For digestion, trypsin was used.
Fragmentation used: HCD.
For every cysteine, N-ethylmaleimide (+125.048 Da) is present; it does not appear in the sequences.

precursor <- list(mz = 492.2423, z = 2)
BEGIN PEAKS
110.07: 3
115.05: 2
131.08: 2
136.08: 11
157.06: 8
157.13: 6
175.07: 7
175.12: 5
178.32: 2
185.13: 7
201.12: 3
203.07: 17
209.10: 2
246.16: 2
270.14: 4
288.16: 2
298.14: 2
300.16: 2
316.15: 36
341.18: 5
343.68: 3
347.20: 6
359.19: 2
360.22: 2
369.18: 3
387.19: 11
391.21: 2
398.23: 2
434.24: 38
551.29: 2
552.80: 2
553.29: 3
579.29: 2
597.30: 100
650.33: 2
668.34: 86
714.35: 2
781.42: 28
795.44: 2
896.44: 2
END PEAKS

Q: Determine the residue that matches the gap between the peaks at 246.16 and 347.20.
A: For a gap of 101.04, the match is threonine (T), with residue mass 101.05.

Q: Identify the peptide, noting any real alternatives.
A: SDLAYSTAR, 99%

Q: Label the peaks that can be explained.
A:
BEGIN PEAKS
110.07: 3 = unknown
115.05: 2 = unknown
131.08: 2 = unknown
136.08: 11 = imm. Y
157.06: 8 = unknown
157.13: 6 = int LA-CO
175.07: 7 = a2+
175.12: 5 = y1+
178.32: 2 = unknown
185.13: 7 = int LA
201.12: 3 = unknown
203.07: 17 = b2+
209.10: 2 = unknown
246.16: 2 = y2+
270.14: 4 = unknown
288.16: 2 = a3+
298.14: 2 = b3-H2O+
300.16: 2 = int DLA
316.15: 36 = b3+
341.18: 5 = unknown
343.68: 3 = unknown
347.20: 6 = y3+
359.19: 2 = a4+
360.22: 2 = unknown
369.18: 3 = b4-H2O+
387.19: 11 = b4+
391.21: 2 = y7++
398.23: 2 = unknown
434.24: 38 = y4+
551.29: 2 = unknown
552.80: 2 = unknown
553.29: 3 = unknown
579.29: 2 = y5-H2O+
597.30: 100 = y5+
650.33: 2 = y6-H2O+
668.34: 86 = y6+
714.35: 2 = unknown
781.42: 28 = y7+
795.44: 2 = unknown
896.44: 2 = y8+
END PEAKS

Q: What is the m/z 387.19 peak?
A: The signal at m/z 387.19 is annotated b4+: the first 4 residues (SDLA), charge 1+.

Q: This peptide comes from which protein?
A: RHTO0S14e03554g1_1 (RHTO0S_14e03554g, A0A061BBU3, Rhodotorula toruloides), residues 93 to 101 (shared; other genes: 3).

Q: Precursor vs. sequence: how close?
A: Since the calculated m/z is 492.2433, the error works out to -2.0 ppm.